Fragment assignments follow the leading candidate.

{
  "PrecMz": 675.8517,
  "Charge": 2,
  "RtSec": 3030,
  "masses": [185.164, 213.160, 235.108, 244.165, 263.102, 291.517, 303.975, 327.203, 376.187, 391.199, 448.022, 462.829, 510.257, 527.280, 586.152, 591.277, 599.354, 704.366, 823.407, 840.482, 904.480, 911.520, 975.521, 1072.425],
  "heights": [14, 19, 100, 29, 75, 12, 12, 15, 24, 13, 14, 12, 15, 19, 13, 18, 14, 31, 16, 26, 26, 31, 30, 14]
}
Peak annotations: y2+ +PK (244.165), y3+ +M[+15.9949] (391.199), y5+ +EA (591.277), y6+ +I (704.366), y8+ +SL (904.480), y9+ +A (975.521), b2+ +DF (263.102), b3+ +L (376.187), y3-CH4SO+ (327.203), y5-CH4SO+ (527.280), y8-CH4SO+ (840.482), y9-CH4SO+ (911.520), a2+ (235.108)
Possible peptides:
  DFLASLIEAM[+15.9949]PK: very strong, 99%
Elemental formula: C61H99N13O19S
Calculated monoisotopic mass: 1349.6901 Da
Share of listed intensity explained: 74%
Cleavages seen: 7 of 11
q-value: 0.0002
Protein: Acetolactate synthase (ilvB, Q8KER5)
Protein's organism: Chlorobaculum tepidum
Observed mass: 1349.689 Da

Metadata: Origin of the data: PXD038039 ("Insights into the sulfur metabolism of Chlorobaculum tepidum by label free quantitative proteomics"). This sample is of Chlorobaculum tepidum TLS origin. Proteolytic enzyme: trypsin. Fragmentation by HCD.